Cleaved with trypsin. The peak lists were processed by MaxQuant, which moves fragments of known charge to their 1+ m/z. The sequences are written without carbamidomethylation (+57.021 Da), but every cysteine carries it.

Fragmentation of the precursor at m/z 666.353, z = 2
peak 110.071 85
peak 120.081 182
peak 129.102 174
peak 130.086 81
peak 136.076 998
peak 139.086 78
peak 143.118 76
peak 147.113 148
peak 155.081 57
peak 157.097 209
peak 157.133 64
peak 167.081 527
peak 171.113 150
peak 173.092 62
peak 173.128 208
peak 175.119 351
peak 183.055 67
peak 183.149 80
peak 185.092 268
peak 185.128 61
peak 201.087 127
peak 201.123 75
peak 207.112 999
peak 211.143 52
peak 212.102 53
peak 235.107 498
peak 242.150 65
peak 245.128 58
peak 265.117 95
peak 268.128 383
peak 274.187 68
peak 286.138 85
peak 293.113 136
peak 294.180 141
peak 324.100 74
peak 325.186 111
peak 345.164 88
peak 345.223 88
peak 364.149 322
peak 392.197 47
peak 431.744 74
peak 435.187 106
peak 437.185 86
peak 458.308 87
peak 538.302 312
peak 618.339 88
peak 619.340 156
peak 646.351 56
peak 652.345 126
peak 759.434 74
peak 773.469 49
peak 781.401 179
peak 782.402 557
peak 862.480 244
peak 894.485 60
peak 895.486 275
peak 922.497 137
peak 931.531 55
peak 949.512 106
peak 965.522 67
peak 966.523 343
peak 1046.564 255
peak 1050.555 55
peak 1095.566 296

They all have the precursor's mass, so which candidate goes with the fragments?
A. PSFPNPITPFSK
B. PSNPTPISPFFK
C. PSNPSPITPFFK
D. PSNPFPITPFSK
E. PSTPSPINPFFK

Candidate E.

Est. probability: 0.99
Labelled peaks: [(147.113, "y1"), (294.180, "y2"), (538.302, "y4"), (652.345, "y5"), (862.480, "y7"), (431.744, "y7 2+"), (949.512, "y8"), (1046.564, "y9"), (185.092, "b2"), (286.138, "b3"), (129.102, "y1-H2O"), (130.086, "y1-NH3"), (167.081, "b2-H2O"), (268.128, "b3-H2O"), (157.097, "a2"), (325.186, "int. PIN"), (392.197, "int. PFF"), (120.081, "F immonium")]